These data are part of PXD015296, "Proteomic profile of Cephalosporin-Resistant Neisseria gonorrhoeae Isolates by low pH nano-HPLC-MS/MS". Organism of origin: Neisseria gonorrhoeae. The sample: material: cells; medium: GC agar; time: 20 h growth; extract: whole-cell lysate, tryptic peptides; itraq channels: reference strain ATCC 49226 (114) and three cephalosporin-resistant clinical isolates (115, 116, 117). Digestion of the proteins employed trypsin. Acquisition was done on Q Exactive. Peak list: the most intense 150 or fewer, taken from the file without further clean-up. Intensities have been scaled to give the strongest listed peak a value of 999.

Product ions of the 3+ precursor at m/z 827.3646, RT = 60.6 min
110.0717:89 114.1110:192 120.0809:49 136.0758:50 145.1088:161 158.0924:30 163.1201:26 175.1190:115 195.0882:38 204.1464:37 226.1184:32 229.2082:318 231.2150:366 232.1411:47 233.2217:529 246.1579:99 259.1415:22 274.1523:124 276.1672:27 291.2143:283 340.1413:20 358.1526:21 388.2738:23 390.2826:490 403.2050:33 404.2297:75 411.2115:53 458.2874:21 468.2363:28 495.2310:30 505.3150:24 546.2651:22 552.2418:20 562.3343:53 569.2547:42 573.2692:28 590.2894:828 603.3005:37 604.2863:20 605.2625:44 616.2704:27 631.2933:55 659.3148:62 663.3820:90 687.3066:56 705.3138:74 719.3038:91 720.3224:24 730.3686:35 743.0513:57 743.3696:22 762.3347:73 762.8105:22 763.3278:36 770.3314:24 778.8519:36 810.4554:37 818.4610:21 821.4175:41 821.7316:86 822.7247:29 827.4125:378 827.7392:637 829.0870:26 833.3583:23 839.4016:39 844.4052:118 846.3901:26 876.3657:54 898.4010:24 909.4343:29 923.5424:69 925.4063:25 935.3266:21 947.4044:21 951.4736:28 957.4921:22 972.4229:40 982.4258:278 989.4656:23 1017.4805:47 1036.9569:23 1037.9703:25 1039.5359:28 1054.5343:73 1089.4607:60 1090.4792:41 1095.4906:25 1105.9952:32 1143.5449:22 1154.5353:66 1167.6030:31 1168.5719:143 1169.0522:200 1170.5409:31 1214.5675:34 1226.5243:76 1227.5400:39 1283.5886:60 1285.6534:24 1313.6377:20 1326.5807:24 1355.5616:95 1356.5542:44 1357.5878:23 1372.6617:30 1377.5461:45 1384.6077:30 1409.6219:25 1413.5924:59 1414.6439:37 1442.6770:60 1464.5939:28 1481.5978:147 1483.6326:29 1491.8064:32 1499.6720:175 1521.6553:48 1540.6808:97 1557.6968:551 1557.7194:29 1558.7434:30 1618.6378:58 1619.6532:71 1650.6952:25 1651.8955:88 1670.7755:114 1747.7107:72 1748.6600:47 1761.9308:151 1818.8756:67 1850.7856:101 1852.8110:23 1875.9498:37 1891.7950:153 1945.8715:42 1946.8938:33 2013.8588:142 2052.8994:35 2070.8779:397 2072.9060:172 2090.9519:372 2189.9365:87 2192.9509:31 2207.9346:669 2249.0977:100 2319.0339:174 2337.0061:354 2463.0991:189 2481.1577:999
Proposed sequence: [+144.1021]-EHGYVNLFGSNDGYGNGEQTR + a sodium ion in place of a proton (+21.982 Da) (site open)
Confidence in the match: good, 90%
Measured neutral mass: 2479.072 Da
Annotation:
110.0717 immonium H
114.1110 reporter ion
120.0809 immonium F
136.0758 immonium Y
145.1088 whole tag
158.0924 y1-NH3
175.1190 y1
246.1579 a1
259.1415 y2-NH3
274.1523 b1
276.1672 y2
404.2297 y3
411.2115 b2
468.2363 b3
573.2692 y5-NH3
590.2894 y5
603.3005 a4
631.2933 b4
687.3066 y6-NH3
730.3686 b5
770.3314 b13-NH3++
778.8519 b13++
844.4052 b6
925.4063 y17++
957.4921 b7
1499.6720 b12
1619.6532 y15-NH3
2052.8994 y19-NH3
2189.9365 y20-NH3